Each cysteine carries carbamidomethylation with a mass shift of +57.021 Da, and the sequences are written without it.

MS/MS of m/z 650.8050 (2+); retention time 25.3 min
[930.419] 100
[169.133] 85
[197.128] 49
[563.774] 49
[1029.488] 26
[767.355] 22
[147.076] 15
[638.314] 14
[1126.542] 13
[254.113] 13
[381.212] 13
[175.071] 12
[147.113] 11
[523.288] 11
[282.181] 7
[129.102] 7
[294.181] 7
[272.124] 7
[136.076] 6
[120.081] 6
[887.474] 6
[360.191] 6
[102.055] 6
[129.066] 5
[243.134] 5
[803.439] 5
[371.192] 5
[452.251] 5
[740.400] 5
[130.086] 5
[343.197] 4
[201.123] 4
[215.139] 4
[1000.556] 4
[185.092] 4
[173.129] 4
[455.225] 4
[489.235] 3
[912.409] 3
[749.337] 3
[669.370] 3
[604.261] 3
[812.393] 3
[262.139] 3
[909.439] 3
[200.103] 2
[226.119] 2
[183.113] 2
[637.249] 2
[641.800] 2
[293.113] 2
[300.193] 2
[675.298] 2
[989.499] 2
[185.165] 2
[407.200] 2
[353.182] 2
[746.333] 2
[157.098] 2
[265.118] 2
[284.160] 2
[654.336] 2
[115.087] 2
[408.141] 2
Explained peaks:
| m/z | ion |
|---|---|
| 102.06 | imm(E) |
| 120.08 | imm(F) |
| 129.10 | y1-H2O |
| 130.09 | y1-NH3 |
| 136.08 | imm(Y) |
| 147.08 | a2 |
| 147.11 | y1 |
| 157.10 | int. SP-CO |
| 169.13 | int. PV-CO |
| 175.07 | b2 |
| 185.09 | int. SP |
| 197.13 | int. PV |
| 254.11 | b3-H2O |
| 265.12 | int. YE-CO |
| 272.12 | b3 |
| 284.16 | int. SPV |
| 293.11 | int. YE |
| 294.18 | y2 |
| 343.20 | a4 |
| 353.18 | b4-H2O |
| 360.19 | int. PVY |
| 371.19 | b4 |
| 381.21 | y3 |
| 408.14 | int. YED |
| 452.25 | y4 |
| 489.24 | int. PVYE |
| 523.29 | y5 |
| 563.77 | y10²⁺ |
| 604.26 | int. PVYED |
| 638.31 | y6 |
| 641.80 | parent-H2O²⁺ |
| 675.30 | int. PVYEDA |
| 767.36 | y7 |
| 912.41 | y8-H2O |
| 930.42 | y8 |
| 1029.49 | y9 |
| 1126.54 | y10 |
Best candidate: SSPVYEDAASFK
Estimated confidence: confident, 99%
PTMs: none; Share of listed intensity explained: 85%; Bond coverage: 10 of 11; Protein: Src substrate cortactin (CTTN, Q14247); Position in protein: 417-428; Organism: Homo sapiens; Precursor neutral mass: 1299.595 Da; Residues the ladder does not order: none

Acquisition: Taxonomy: Homo sapiens. Conditions of this sample: run type: fraction series; strain: MHCC97H; material: cells; health: hepatocellular carcinoma; method: Q Exactive, data-dependent LC-MS/MS; fraction: fraction 20. Fragmented using HCD.